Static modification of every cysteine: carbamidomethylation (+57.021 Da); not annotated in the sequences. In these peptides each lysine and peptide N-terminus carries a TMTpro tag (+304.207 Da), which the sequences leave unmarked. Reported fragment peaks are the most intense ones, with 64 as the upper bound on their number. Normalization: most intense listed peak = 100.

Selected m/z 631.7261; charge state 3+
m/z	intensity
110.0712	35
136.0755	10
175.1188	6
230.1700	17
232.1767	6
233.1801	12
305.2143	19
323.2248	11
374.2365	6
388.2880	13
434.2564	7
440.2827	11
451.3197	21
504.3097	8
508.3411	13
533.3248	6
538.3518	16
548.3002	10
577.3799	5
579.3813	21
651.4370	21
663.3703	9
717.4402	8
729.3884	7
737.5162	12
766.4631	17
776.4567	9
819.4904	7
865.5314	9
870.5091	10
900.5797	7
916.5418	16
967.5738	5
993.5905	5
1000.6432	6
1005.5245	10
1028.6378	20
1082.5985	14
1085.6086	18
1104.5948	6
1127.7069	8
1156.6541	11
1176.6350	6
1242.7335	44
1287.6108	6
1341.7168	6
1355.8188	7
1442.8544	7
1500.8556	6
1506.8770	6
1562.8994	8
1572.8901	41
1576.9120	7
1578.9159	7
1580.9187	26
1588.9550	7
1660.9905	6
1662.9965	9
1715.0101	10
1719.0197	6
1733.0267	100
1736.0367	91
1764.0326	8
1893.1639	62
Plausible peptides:
* KYQVDLSK	99%
Mods: only the fixed ones | Chemical formula: C68[13C]21H148N14[15N]6O23 | Precursor error: +0.6 ppm | Bonds covered: 7 of 7 | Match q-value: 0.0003 | Source protein: Sodium/potassium-transporting ATPase subunit alpha-2 (Atp1a2, P06686) | Position in protein: 52-59 | Precursor neutral mass: 1892.156 Da
Annotated peaks: 136.0755 imm. Y | 305.2143 intact tag | 451.3197 y1 | 538.3518 y2 | 651.4370 y3 | 737.5162 b1 | 766.4631 y4 | 865.5314 y5 | 900.5797 b2 | 993.5905 y6 | 1000.6432 a3 | 1028.6378 b3 | 1127.7069 b4 | 1156.6541 y7 | 1242.7335 b5 | 1355.8188 b6 | 1442.8544 b7 | 1893.1639 parent

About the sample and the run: Sample source (organism): Rattus norvegicus. Experimental condition: material: hippocampus; time: aged (70 weeks old at start); tmt mix: ethanol gavage and water gavage rats; fraction: 18. The digestion used trypsin. Instrument = Q Exactive HF.